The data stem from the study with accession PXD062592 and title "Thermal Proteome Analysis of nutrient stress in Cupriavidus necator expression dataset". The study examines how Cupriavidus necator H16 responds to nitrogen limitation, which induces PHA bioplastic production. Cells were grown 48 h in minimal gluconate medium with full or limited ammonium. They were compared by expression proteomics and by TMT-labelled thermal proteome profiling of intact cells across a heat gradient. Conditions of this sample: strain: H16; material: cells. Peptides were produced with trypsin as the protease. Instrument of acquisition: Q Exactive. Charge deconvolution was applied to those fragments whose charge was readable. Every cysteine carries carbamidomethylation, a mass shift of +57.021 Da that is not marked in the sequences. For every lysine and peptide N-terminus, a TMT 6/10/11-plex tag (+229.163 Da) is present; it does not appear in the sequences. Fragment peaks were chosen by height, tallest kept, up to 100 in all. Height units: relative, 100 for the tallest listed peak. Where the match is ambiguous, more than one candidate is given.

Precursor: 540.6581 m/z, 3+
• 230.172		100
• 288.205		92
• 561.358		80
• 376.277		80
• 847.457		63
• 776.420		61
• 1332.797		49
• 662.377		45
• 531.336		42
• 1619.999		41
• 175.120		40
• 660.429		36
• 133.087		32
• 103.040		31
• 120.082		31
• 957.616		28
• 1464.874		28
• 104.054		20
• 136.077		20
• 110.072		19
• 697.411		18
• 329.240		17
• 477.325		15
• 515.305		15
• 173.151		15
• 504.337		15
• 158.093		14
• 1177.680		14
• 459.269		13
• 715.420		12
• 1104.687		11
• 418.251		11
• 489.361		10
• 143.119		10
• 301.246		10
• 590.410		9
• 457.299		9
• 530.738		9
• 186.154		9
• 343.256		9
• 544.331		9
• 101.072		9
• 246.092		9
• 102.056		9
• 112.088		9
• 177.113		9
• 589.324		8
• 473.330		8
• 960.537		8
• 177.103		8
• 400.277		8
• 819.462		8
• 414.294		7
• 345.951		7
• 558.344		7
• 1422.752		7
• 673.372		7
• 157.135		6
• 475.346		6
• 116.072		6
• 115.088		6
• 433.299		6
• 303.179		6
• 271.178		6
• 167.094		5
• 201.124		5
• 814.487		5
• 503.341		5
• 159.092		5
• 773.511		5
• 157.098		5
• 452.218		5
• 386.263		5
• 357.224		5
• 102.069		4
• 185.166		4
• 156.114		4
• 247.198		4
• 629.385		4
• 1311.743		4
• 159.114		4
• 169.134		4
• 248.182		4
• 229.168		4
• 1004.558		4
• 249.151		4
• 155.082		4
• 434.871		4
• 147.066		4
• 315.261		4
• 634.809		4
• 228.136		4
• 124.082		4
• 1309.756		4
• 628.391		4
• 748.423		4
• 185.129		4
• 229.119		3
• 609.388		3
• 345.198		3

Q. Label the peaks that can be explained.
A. 376.277 y1 +K | 504.337 y2 +Q | 561.358 y3 +G | 660.429 y4 +V | 773.511 y5 +L | 418.251 b2 +ST | 531.336 b3 +L | 662.377 b4 +M | 776.420 b5 +N | 847.457 b6 +A | 960.537 b7 +L | 544.331 y3-NH3 | 503.341 a3 | 748.423 a5 | 819.462 a6 | 101.072 imm(Q) | 104.054 imm(M) | 230.172 tag ion

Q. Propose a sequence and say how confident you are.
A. STLMNALVGQK (high)

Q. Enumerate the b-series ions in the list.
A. b2, b3, b4, b5, b6 and b7.

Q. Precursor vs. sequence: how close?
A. The calculated m/z equals 540.6567; accordingly, the error equals +2.6 ppm.

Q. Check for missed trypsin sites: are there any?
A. No missed sites.

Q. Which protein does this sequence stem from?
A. GTPase Era (era, Q0K8N4), residues 35 to 45.